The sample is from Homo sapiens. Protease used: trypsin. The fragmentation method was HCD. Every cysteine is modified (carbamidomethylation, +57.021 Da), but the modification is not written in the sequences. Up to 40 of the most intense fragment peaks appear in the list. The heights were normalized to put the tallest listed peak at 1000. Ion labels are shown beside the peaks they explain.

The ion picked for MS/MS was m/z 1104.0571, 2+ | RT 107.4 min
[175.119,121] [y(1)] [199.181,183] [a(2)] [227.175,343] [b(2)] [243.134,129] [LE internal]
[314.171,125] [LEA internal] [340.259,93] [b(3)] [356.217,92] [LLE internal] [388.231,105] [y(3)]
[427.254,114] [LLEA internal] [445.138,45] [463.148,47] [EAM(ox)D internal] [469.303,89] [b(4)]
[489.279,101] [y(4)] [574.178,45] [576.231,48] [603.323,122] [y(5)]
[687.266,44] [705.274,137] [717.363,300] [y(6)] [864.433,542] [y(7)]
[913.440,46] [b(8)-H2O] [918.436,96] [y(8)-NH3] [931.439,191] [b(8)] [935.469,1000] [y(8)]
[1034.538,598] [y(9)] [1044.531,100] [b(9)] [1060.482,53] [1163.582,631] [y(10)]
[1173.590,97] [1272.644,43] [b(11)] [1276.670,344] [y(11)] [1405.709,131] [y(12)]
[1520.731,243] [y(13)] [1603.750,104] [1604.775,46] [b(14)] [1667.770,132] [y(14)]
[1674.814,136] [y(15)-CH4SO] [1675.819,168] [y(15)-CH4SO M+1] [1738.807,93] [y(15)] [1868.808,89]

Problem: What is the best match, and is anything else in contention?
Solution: {"LLLEAM(ox)DELEVAFNNTNVR": "99%"}

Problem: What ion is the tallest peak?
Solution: The identity of the m/z 935.469 peak is y(8): the last 8 residues (AFNNTNVR), charge 1+.

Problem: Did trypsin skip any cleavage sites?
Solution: No, none.